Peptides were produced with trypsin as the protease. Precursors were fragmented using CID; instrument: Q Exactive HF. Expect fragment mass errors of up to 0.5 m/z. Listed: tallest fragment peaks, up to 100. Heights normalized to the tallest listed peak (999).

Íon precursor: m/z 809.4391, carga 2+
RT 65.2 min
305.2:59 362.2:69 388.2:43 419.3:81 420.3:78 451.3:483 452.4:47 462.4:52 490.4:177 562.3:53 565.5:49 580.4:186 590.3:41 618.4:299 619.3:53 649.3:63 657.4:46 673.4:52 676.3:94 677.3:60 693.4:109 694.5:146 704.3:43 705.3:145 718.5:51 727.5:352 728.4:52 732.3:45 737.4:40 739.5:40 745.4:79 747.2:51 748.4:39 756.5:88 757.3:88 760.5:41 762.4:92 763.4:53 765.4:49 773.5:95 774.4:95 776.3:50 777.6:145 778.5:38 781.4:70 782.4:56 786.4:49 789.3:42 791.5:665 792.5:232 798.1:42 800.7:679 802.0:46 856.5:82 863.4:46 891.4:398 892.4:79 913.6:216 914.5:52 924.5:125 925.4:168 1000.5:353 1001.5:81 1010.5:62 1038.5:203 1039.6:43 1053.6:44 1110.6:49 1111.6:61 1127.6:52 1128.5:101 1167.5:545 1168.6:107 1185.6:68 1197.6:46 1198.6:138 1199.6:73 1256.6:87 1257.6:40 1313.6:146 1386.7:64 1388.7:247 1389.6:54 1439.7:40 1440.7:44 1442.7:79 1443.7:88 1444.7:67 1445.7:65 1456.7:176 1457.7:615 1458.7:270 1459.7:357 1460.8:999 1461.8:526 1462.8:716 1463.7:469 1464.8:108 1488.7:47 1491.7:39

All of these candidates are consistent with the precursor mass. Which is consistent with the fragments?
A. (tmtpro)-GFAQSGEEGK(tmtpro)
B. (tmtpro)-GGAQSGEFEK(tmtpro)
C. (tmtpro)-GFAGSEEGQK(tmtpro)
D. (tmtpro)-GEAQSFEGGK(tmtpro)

(B)

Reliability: confident, 99%
Fragment matches: 451.3 (y1), 580.4 (y2), 727.5 (y3), 856.5 (y4), 913.6 (y5), 1000.5 (y6), 1128.5 (y7), 1256.6 (y9), 362.2 (b1), 419.3 (b2), 490.4 (b3), 618.4 (b4), 705.3 (b5), 762.4 (b6), 891.4 (b7), 1038.5 (b8), 1167.5 (b9), 562.3 (y2-H2O), 1110.6 (y7-H2O), 1111.6 (y7-NH3), 745.4 (b6-NH3), 462.4 (a3), 590.3 (a4), 863.4 (a7), 1010.5 (a8), 800.7 (p-H2O^2), 452.4 (y1 iso1), 619.3 (b4 iso1), 728.4 (y3 iso1), 763.4 (b6 iso1), 892.4 (b7 iso1), 914.5 (y5 iso1), 1001.5 (y6 iso1), 1039.6 (b8 iso1), 1168.6 (b9 iso1), 1257.6 (y9 iso1)